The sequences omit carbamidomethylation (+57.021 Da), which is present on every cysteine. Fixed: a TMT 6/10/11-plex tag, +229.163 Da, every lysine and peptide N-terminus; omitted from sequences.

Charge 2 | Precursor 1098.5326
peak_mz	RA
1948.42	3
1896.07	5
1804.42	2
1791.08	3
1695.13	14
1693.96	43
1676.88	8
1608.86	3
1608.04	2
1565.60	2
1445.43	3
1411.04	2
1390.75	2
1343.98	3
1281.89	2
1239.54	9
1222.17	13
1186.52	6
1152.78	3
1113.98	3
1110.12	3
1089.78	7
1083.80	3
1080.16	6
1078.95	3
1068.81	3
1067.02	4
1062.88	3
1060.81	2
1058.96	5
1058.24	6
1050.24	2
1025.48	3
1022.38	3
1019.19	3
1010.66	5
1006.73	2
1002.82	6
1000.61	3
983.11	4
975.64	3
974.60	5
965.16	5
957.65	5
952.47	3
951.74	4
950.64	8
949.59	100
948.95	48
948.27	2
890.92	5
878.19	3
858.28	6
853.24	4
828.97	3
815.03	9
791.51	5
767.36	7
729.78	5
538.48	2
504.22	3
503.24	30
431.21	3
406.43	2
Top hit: ASN[+0.9840]AGGVAVSGLEMSQNSMR, weak
Measured neutral mass: 2195.051 Da
Peaks accounted for: 853.24 y7, 1239.54 y11, 1693.96 y17, 1896.07 y19, 503.24 b3, 957.65 b9, 1676.88 y17-NH3, 1089.78 prec-H2O++, 504.22 b3 isotope, 1695.13 y17 isotope

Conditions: The sample was prepared from Paratrimastix pyriformis. The digestion used trypsin. MS instrument: Orbitrap Fusion | fragmentation: CID. Fragment masses are of low resolution, good to about 0.5 m/z.